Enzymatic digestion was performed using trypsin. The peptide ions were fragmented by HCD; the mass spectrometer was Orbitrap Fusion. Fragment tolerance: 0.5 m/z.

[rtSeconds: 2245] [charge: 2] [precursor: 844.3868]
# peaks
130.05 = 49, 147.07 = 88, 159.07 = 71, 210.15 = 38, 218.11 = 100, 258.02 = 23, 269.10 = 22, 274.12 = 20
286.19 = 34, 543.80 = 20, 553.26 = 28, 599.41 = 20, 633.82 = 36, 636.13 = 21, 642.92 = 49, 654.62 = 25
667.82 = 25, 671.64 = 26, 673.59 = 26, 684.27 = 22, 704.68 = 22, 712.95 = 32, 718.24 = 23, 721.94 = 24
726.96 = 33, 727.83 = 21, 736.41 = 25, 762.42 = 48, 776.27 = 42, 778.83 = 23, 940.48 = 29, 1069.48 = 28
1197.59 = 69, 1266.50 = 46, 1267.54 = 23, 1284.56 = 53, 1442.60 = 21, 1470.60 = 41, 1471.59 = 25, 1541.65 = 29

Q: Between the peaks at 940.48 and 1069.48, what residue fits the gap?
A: Measured gap 129.00 versus residue mass 129.04: a match to glutamate (E).

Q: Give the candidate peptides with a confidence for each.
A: ERPVATGNDEQSWAQ
Estimated confidence: 99%
Competing matches: none in contention

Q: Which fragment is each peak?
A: 147.07 = y1; 218.11 = y2; 286.19 = b2; 553.26 = b5; 940.48 = b9; 1069.48 = b10; 1197.59 = b11; 599.41 = b11++; 1284.56 = b12; 642.92 = b12++; 1470.60 = b13; 1541.65 = b14; 130.05 = y1-NH3; 269.10 = b2-NH3; 1266.50 = b12-H2O; 258.02 = a2; 1442.60 = a13; 159.07 = Imm-W; 1471.59 = b13 iso1

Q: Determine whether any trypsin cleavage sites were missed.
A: None.

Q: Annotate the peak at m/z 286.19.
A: At m/z 286.19: b2, corresponding to the first 2 residues (ER), charge 1+.